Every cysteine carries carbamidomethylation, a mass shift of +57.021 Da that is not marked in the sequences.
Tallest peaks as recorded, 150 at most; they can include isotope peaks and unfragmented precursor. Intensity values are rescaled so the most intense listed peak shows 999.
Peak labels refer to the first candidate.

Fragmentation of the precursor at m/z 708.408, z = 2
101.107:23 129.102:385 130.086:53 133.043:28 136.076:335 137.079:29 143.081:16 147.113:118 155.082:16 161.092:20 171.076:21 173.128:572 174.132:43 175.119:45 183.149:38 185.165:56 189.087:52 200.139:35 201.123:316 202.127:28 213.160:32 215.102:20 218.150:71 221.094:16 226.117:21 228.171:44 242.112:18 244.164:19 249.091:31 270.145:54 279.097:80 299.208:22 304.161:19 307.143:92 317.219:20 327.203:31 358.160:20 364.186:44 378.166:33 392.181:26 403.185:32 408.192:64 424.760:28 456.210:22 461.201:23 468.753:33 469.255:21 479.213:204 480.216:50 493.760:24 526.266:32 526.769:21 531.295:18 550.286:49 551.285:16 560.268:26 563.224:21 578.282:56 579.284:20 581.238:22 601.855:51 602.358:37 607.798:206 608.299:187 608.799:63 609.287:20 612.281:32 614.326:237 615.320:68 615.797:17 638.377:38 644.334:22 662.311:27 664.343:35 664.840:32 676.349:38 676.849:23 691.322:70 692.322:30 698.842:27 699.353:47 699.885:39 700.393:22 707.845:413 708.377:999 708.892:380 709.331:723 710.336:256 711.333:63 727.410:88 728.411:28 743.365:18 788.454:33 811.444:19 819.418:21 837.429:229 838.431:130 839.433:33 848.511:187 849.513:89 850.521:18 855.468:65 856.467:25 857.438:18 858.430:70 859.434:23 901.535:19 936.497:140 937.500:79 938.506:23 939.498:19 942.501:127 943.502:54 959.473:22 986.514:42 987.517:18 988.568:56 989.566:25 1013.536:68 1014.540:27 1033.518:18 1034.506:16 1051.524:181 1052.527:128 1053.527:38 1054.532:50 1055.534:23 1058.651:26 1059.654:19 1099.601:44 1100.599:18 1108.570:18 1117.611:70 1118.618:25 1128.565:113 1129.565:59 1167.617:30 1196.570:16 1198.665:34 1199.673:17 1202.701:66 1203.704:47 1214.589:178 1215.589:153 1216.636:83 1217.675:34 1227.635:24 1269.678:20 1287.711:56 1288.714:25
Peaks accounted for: 147.113 is y1 +K; 218.150 is y2 +A; 317.219 is y3 +V; 788.454 is y7; 901.535 is y8 +L; 988.568 is y9 +S; 1117.611 is y10 +E; 1287.711 is y12 +AV; 200.139 is b2 +KA; 299.208 is b3 +V; 986.514 is b9; 493.760 is b9 2+; 1099.601 is b10 +L; 1198.665 is b11 +V; 129.102 is y1-H2O; 130.086 is y1-NH3; 201.123 is y2-NH3; 101.107 is a1; 202.127 is y2-NH3 isotope; 987.517 is b9 isotope; 989.566 is y9 isotope; 1100.599 is b10 isotope; 1118.618 is y10 isotope; 1199.673 is b11 isotope; 1288.714 is y12 isotope
Best candidate: KAVESLTQELVAK
Conf.: very high, 99%
Other contenders: none
Modified residues: none
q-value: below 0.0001
Precursor neutral mass: 1414.801 Da
Likely interfering peptide: SLYDVKPGFTCK (2+, m/z 707.86): 307.143 is y2; 364.186 is b3; 408.192 is y3; 479.213 is b4; 578.282 is b5; 612.281 is y5; 709.331 is y6; 837.429 is y7; 936.497 is y8; 1051.524 is y9; 1108.570 is b10; 1214.589 is y10

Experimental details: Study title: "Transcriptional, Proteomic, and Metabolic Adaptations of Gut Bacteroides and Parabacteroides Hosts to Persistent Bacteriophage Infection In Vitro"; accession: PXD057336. Enzymatic digestion was performed using trypsin. Acquisition details: instrument Orbitrap Exploris 480, fragmentation HCD.